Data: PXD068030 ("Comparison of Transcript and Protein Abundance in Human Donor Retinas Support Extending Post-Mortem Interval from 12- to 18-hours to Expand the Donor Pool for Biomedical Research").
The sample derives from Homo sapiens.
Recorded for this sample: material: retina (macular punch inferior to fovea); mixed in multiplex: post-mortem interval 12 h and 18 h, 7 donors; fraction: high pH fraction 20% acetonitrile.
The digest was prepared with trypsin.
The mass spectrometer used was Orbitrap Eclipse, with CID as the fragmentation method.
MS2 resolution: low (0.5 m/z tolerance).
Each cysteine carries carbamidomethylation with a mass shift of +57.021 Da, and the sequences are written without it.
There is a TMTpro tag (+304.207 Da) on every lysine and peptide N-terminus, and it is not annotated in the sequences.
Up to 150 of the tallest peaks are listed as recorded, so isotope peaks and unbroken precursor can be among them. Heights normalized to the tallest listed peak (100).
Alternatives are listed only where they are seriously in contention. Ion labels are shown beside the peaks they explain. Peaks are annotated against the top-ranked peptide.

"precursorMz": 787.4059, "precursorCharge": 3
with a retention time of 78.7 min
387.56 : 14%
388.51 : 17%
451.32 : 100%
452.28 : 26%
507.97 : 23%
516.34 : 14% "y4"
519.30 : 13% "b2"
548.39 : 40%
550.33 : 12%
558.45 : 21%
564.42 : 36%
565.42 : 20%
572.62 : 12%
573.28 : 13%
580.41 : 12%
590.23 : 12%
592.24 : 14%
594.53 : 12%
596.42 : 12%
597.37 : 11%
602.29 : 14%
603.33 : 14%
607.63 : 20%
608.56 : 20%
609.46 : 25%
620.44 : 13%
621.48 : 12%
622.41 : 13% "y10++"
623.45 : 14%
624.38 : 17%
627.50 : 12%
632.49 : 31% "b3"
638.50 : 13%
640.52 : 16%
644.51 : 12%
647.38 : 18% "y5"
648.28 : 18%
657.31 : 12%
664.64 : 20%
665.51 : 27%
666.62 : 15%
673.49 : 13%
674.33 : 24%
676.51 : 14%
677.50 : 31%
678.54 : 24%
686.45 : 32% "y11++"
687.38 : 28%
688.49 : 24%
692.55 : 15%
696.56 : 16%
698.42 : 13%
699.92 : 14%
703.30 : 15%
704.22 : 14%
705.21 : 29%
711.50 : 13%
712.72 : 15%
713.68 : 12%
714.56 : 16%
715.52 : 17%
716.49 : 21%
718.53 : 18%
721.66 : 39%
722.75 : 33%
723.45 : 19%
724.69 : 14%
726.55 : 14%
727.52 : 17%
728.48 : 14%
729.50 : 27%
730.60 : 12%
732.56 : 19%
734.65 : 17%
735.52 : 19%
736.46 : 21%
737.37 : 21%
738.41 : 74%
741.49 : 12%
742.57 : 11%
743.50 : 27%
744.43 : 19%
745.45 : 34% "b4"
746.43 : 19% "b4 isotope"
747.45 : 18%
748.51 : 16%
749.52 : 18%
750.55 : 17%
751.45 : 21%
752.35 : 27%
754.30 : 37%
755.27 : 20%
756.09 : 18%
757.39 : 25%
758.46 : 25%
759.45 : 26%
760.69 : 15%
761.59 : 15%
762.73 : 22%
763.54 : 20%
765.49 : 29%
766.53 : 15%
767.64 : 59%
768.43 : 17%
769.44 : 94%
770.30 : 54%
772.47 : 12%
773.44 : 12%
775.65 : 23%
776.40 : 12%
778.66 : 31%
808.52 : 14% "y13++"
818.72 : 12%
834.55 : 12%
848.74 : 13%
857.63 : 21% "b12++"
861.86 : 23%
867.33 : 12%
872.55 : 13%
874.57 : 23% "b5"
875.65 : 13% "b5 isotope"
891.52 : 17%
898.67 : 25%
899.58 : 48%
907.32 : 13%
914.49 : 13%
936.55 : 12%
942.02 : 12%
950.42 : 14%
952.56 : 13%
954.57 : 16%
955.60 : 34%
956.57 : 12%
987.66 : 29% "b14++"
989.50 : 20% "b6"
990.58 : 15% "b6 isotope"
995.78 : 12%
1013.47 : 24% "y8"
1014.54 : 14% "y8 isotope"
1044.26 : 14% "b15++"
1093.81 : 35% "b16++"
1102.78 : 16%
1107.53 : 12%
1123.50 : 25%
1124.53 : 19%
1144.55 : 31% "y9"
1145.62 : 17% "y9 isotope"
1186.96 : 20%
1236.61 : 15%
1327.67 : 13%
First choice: VDILEN(deam)QVMDNHMELVR
P(correct): 0.90
Modified residues: deamidation on N6
Calculated mass: 2359.1837 Da
Error: +5.2 ppm
Intensity explained: 14%
Protein: Glutathione S-transferase Mu 5 (GSTM5, P46439)
Location: 97-113
Order not shown by the fragments: V1-D2, D10-H12